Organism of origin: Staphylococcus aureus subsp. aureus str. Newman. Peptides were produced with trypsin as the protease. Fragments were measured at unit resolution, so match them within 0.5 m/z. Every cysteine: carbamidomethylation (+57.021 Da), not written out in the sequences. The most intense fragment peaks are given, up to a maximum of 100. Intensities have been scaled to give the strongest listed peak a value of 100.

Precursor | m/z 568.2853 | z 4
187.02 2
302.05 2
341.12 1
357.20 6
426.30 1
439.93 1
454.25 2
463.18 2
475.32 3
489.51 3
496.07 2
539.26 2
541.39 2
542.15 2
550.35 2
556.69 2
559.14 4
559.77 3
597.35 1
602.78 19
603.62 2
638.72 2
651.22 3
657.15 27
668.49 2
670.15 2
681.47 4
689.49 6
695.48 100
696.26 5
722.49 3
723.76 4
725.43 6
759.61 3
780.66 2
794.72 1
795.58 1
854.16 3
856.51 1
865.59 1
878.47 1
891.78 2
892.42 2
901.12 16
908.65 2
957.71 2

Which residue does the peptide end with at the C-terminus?
Residue: arginine (R).

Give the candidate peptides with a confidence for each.
DADYVFLGTK(+8.01)PHDFDALATR(+10.01) [confident, 99%]

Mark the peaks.
y3 at 357.20; y12++ at 695.48; y13++ at 723.76; y15++ at 854.16; y16+++ at 602.78; y17+++ at 657.15; b3 at 302.05; b10++ at 559.77; b16++ at 901.12; b13-H2O++ at 725.43